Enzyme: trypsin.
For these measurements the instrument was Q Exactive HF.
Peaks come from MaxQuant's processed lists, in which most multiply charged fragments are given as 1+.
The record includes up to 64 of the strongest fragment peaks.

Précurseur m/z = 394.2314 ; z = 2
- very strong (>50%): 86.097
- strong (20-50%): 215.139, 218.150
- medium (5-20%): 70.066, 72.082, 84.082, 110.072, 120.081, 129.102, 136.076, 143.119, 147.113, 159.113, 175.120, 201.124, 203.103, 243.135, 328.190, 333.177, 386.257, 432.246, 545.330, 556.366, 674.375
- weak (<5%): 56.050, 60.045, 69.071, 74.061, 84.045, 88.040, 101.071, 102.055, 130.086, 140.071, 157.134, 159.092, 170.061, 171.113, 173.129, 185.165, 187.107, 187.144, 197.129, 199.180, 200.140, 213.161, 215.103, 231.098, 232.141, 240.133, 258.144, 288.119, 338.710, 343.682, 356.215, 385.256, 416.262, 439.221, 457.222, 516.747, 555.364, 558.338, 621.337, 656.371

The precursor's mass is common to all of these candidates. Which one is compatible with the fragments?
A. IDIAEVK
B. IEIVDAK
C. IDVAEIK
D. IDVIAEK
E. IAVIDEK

B, which is IEIVDAK.

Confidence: 99%
Fragment matches:
- Imm-V, 72.082
- Imm-E-H2O, 84.045
- Imm-K-NH3, 84.082
- Imm-L/I, 86.097
- Imm-D, 88.040
- Imm-E, 102.055
- y1-H2O, 129.102
- y1-NH3, 130.086
- y1, 147.113
- int(IV-CO), 185.165
- int(VD-CO), 187.107
- y2-H2O, 200.140
- y2-NH3, 201.124
- int(IV), 213.161
- int(VD), 215.103
- a2, 215.139
- y2, 218.150
- b2, 243.135
- int(IVD), 328.190
- y3, 333.177
- b3, 356.215
- y4, 432.246
- y5, 545.330
- y6, 674.375